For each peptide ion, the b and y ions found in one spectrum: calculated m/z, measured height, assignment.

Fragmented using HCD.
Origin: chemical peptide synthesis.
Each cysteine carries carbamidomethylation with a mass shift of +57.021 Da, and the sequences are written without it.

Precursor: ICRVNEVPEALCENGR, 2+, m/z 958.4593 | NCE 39
175.119 = 578 <y1>
232.140 = 145 <y2>
274.122 = 380 <b2>
346.183 = 410 <y3>
430.223 = 268 <b3>
475.226 = 100 <y4>
529.292 = 76 <b4>
635.257 = 159 <y5>
643.334 = 114 <b5>
748.341 = 100 <y6>
772.377 = 760 <b6>
819.378 = 402 <y7>
821.902 = 84 <y14 2+>
871.445 = 395 <b7>
948.420 = 61 <y8>
1045.473 = 1000 <y9>
1097.541 = 281 <b9>
1144.542 = 274 <y10>
1168.578 = 125 <b10>
1273.584 = 126 <y11>
1387.627 = 250 <y12>
1486.695 = 161 <y13>
1802.827 = 47 <y15>

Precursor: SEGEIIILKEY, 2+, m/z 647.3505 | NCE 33
182.081 = 260 <y1>
217.082 = 856 <b2>
274.103 = 431 <b3>
311.124 = 54 <y2>
403.146 = 700 <b4>
439.219 = 1000 <y3>
446.281 = 11 <y7 2+>
516.230 = 329 <b5>
552.303 = 538 <y4>
629.314 = 195 <b6>
665.387 = 450 <y5>
742.398 = 102 <b7>
778.471 = 451 <y6>
855.482 = 24 <b8>
891.555 = 173 <y7>
1020.598 = 29 <y8>
1077.619 = 204 <y9>
1112.620 = 46 <b10>

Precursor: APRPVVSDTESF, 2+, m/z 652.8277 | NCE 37
166.086 = 890 <y1>
169.097 = 16 <b2>
253.118 = 627 <y2>
310.698 = 16 <b6 2+>
325.198 = 214 <b3>
354.214 = 32 <b7 2+>
411.727 = 44 <b8 2+>
462.251 = 80 <b9 2+>
521.319 = 298 <b5>
526.772 = 11 <b10 2+>
620.388 = 555 <b6>
707.420 = 201 <b7>
822.447 = 1000 <b8>
923.495 = 256 <b9>
1052.537 = 440 <b10>
1139.569 = 64 <b11>

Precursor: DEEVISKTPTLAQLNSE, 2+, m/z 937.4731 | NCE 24
148.060 = 61 <y1>
235.092 = 161 <y2>
245.077 = 259 <b2>
349.135 = 393 <y3>
374.119 = 828 <b3>
462.219 = 323 <y4>
473.188 = 1000 <b4>
586.272 = 463 <b5>
590.278 = 361 <y5>
607.319 = 38 <b11 2+>
642.838 = 131 <b12 2+>
661.315 = 342 <y6>
673.304 = 228 <b6>
701.383 = 55 <y13 2+>
706.867 = 365 <b13 2+>
763.409 = 298 <b14 2+>
774.399 = 74 <y7>
801.399 = 94 <b7>
820.430 = 102 <b15 2+>
863.947 = 495 <b16 2+>
902.447 = 607 <b8>
972.500 = 456 <y9>
1073.547 = 175 <y10>
1100.547 = 172 <b10>
1201.642 = 113 <y11>
1213.631 = 277 <b11>
1284.668 = 251 <b12>
1288.674 = 396 <y12>
1401.758 = 190 <y13>
1412.727 = 150 <b13>
1525.811 = 113 <b14>

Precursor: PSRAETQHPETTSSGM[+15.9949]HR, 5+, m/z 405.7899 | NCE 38
156.593 = 307 <y2 2+>
171.100 = 50 <b3 2+>
175.119 = 922 <y1>
185.092 = 241 <b2>
230.110 = 47 <y3 2+>
258.621 = 102 <y4 2+>
271.140 = 60 <b5 2+>
302.137 = 116 <y5 2+>
312.178 = 957 <y2>
321.664 = 90 <b6 2+>
341.193 = 57 <b3>
345.653 = 102 <y6 2+>
378.516 = 125 <b10 3+>
385.693 = 84 <b7 2+>
454.223 = 590 <b8 2+>
459.213 = 99 <y3>
502.749 = 61 <b9 2+>
516.235 = 254 <y4>
541.273 = 360 <b5>
567.270 = 323 <b10 2+>
603.267 = 241 <y5>
617.794 = 128 <b11 2+>
642.321 = 309 <b6>
690.299 = 267 <y6>
770.379 = 1000 <b7>
791.346 = 70 <y7>
907.438 = 449 <b8>

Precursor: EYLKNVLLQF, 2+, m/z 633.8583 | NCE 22
166.086 = 266 <y1>
293.113 = 194 <b2>
294.145 = 921 <y2>
374.205 = 8 <b6 2+>
406.197 = 76 <b3>
407.229 = 329 <y3>
430.747 = 120 <b7 2+>
487.289 = 270 <b8 2+>
520.313 = 114 <y4>
534.292 = 42 <b4>
551.319 = 466 <b9 2+>
619.381 = 11 <y5>
648.335 = 24 <b5>
733.424 = 34 <y6>
747.404 = 222 <b6>
860.488 = 615 <b7>
861.519 = 273 <y7>
973.572 = 1000 <b8>
1101.630 = 153 <b9>